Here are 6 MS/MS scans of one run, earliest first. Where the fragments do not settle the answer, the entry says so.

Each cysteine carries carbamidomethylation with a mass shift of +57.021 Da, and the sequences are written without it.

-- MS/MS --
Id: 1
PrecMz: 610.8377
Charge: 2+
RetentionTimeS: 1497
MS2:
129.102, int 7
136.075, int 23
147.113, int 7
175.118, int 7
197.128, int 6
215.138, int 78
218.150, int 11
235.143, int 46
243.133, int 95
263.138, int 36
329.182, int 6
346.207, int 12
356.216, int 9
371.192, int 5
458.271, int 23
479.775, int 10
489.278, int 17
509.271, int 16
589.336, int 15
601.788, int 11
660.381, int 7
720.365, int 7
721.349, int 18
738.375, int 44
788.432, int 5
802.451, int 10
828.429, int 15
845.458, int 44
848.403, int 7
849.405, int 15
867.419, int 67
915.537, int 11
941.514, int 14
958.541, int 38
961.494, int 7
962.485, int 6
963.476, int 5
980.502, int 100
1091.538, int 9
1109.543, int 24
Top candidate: VYLPCVLQTK
Certainty: uncertain
Explained peaks:
y1: 147.11
y8: 958.54
y8^2: 479.78
b2: 263.14
b7: 845.46
y1-H2O: 129.10
y7-NH3: 828.43
y8-NH3: 941.51
a2: 235.14
imm(Y): 136.08
Likely also present: LELEQTYQAK, charge 2, m/z 611.82; its peaks: y2 218.15, b2 243.13, y3 346.21, b3 356.22, y4 509.27, y6 738.38, y7 867.42, y8 980.50, y9 1109.54

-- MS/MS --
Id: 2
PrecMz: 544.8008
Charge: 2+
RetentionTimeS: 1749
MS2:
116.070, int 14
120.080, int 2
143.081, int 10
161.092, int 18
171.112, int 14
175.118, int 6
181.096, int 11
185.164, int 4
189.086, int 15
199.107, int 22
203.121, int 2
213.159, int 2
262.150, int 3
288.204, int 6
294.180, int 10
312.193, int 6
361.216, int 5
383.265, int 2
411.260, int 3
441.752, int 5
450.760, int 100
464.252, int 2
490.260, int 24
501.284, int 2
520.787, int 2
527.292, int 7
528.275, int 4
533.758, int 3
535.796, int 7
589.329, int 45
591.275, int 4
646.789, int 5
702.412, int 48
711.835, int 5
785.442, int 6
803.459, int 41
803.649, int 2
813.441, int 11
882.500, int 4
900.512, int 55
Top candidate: no peptide assigned

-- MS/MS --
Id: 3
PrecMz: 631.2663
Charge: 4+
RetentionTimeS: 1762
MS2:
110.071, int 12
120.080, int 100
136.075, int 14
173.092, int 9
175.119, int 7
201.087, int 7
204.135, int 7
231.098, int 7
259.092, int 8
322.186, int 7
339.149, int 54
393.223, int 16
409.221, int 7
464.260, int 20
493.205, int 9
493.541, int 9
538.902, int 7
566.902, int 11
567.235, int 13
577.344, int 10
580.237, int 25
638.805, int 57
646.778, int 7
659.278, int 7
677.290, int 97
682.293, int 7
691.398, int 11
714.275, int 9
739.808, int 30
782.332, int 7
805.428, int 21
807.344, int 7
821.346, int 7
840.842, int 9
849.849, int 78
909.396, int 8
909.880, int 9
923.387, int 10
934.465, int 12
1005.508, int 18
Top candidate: none found

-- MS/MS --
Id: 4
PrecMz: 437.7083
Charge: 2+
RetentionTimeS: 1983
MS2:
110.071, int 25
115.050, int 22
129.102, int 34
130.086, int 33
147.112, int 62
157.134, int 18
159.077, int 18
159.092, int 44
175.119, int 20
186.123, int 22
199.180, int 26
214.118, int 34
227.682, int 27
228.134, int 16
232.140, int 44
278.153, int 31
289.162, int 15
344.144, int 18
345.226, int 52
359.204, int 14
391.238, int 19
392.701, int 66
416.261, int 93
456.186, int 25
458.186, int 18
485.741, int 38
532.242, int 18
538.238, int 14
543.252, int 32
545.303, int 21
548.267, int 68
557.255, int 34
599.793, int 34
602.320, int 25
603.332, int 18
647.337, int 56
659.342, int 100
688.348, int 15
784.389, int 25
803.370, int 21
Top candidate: unknown

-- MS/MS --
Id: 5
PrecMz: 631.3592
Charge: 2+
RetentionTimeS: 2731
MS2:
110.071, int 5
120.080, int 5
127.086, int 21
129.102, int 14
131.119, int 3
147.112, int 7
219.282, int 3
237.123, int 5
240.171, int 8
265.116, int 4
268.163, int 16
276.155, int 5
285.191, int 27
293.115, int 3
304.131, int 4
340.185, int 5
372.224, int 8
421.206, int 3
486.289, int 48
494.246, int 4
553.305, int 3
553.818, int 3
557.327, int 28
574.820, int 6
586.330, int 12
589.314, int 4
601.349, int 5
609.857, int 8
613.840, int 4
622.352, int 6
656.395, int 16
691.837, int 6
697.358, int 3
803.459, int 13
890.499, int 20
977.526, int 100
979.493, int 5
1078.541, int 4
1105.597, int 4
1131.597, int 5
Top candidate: no confident match

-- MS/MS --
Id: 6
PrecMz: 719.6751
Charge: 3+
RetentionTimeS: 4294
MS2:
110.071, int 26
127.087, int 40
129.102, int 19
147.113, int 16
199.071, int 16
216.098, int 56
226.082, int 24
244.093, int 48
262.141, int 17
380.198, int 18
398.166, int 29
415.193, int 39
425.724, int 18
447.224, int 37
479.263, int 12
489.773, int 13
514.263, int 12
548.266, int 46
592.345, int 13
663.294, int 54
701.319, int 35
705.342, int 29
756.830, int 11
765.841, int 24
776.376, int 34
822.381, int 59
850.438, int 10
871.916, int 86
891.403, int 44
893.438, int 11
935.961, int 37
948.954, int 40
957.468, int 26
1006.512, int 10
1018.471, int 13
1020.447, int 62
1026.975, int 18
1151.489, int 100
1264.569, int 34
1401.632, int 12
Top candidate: not identified

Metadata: Taxonomy: Homo sapiens. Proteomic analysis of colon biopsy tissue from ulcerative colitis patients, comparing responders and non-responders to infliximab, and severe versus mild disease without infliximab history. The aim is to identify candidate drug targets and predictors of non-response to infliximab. The sample: material: colon biopsy tissue; clinical group: severe ulcerative colitis; treatment: none (no infliximab history). Proteolytic enzyme: trypsin. Fragmentation by HCD; spectra measured on Orbitrap Exploris 480.